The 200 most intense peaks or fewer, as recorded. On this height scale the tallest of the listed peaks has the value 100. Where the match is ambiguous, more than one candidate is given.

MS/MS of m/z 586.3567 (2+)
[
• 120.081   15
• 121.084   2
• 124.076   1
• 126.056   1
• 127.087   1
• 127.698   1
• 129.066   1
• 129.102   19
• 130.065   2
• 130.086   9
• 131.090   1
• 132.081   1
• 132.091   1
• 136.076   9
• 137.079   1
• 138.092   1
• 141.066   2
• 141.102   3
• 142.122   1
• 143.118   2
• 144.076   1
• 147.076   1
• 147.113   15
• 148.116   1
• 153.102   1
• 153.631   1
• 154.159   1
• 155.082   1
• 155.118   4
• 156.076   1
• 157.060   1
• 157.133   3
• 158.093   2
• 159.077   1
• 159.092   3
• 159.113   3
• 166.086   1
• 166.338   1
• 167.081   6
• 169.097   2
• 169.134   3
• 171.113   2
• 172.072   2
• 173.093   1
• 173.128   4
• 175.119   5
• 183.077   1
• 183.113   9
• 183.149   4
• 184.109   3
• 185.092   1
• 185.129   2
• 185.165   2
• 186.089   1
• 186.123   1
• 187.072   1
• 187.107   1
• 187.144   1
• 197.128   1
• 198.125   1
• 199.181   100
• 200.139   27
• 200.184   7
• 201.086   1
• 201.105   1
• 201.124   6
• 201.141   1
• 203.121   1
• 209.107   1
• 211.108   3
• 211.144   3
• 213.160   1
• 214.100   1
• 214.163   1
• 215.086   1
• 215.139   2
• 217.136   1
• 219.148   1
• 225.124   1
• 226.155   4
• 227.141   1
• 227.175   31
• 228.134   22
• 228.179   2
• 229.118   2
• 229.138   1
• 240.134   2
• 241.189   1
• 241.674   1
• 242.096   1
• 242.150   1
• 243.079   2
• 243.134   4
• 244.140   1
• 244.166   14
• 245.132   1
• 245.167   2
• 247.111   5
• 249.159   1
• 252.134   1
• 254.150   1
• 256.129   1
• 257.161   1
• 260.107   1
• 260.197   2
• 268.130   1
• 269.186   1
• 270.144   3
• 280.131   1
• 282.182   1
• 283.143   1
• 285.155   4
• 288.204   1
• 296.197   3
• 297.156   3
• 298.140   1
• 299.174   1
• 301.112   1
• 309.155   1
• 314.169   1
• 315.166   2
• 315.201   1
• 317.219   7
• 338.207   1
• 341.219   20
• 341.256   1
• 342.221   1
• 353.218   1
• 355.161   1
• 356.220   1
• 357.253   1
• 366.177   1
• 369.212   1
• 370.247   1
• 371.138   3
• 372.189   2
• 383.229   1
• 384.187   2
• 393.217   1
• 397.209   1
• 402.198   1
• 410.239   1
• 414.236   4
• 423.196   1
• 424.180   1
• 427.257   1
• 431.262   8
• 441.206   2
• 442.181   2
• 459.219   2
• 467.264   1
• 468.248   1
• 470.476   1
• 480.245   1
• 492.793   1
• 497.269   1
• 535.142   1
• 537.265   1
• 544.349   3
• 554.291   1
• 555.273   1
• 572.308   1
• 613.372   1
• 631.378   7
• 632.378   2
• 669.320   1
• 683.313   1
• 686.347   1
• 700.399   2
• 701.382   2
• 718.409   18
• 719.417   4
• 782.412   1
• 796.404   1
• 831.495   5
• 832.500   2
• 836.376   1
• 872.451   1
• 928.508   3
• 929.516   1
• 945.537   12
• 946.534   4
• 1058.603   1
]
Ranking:
- IINISSLNGLK 99%
PTMs: none; Elemental formula: C52H94N14O16; Theoretical neutral mass: 1170.6972 Da; Intensity explained: 62%; Bond coverage: 9 of 10; Protein match: 3-oxoacyl-[acyl-carrier-protein] reductase FabG (fabG_5, A0A080LSW6); Measured neutral mass: 1170.699 Da; Order not shown by the fragments: none
Interpreted peaks: a2 = 199.181, b2 = 227.175, int(IN-CO) = 200.139, int(IN) = 228.134, b3 = 341.219, y1-H2O = 129.102, y7 = 718.409, y1 = 147.113, y9 = 945.537, y1-NH3 = 130.086, int(IS-H2O) = 183.113, y4 = 431.262, a2 M+1 = 200.184, y3 = 317.219, y6 = 631.378, int(IS) = 201.124, y8 = 831.495, int(LNG) = 285.155, y7 M+1 = 719.417, y4-NH3 = 414.236, int(IS-CO) = 173.128, y9 M+1 = 946.534, y9-NH3 = 928.508, y5 = 544.349, int(NIS-H2O) = 297.156, y2 = 260.197, y8 M+1 = 832.500, b2 M+1 = 228.179, int(GL) = 171.113, int(NIS) = 315.166, y7-H2O = 700.399, int(NG) = 172.072, int(GL-CO) = 143.118, int(SLNG) = 372.189, y7-NH3 = 701.382, y6 M+1 = 632.378, int(IN) M+1 = 229.138, y9-NH3 M+1 = 929.516, b3 M+1 = 342.221, int(NISS) = 402.198, int(NG-CO) = 144.076, y1 M+1 = 148.116, y6-H2O = 613.372, y1-NH3 M+1 = 131.090

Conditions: Sample details: organism: wastewater treatment plant microbial community; extract: total protein, tryptic peptides. Proteins were cut into peptides with trypsin. Note that the data were acquired on Q Exactive Plus with HCD fragmentation.